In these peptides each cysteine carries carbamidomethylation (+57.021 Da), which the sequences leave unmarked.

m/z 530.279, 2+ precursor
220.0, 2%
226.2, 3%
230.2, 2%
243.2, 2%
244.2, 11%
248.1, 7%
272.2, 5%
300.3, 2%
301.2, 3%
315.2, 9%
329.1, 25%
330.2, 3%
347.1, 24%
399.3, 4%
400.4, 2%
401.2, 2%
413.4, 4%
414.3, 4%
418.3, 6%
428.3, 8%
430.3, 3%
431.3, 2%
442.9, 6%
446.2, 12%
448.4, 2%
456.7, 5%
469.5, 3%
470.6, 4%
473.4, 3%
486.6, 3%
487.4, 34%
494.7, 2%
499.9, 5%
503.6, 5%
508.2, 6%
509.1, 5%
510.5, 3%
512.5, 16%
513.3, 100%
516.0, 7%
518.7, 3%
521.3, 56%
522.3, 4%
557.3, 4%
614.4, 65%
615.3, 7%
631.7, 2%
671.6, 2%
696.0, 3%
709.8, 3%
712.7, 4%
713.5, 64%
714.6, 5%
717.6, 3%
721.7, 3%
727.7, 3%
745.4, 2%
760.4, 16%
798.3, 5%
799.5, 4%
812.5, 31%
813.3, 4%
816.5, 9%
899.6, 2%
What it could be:
  CSVVGEIAPK: 99%
Formula: C45H78N12O15S
Bonds covered: 8 of 9
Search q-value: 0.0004
Order not shown by the fragments: P9-K10
Assigned peaks: 244.2 (y2); 315.2 (y3); 428.3 (y4); 557.3 (y5); 614.4 (y6); 713.5 (y7); 812.5 (y8); 899.6 (y9); 248.1 (b2); 347.1 (b3); 446.2 (b4); 745.4 (b7); 816.5 (b8); 226.2 (y2-H2O); 230.2 (b2-H2O); 329.1 (b3-H2O); 798.3 (b8-H2O); 220.0 (a2); 418.3 (a4); 521.3 (parent-H2O++); 615.3 (y6 M+1); 714.6 (y7 M+1)

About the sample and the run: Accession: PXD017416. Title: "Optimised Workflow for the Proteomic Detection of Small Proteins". The sample derives from Bacillus subtilis subsp. subtilis str. 168. Experimental condition: strain: 168 trp+; material: cells; extract: Lys-C digest; method: LTQ Orbitrap Elite, CID. Fragmentation was done with CID. Fragment tolerance: 0.5 m/z.